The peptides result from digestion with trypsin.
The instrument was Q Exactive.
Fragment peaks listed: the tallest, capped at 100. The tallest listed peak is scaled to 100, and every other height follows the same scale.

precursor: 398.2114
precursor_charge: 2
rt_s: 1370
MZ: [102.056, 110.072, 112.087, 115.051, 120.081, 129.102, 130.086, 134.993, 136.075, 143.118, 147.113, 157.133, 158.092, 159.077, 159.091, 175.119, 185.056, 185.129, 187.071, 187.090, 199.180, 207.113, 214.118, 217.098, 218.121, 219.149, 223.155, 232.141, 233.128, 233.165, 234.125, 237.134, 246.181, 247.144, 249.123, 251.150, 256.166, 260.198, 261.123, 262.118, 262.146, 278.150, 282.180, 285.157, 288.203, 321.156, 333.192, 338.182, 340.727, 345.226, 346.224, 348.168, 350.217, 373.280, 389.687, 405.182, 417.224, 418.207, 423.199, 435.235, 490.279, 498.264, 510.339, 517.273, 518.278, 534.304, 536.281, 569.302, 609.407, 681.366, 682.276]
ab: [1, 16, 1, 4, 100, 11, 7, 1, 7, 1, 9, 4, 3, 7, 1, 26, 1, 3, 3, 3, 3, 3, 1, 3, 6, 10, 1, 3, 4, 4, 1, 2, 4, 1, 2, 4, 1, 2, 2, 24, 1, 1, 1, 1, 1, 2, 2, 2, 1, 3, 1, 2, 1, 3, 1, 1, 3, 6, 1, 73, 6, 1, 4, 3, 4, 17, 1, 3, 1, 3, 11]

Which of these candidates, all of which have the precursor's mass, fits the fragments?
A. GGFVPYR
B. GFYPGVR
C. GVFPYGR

GGFVPYR, listed as A.

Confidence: secure, 99%
Fragment matches: 112.09 Imm-R-NH3, 115.05 b2, 120.08 Imm-F, 136.08 Imm-Y, 158.09 y1-NH3, 175.12 y1, 219.15 internal-FV-CO, 233.13 internal-PY-CO, 234.13 a3, 247.14 internal-FV, 261.12 internal-PY, 262.12 b3, 321.16 y2-NH3, 338.18 y2, 417.22 y3-H2O, 418.21 y3-NH3, 435.24 y3, 517.27 y4-NH3, 534.30 y4, 681.37 y5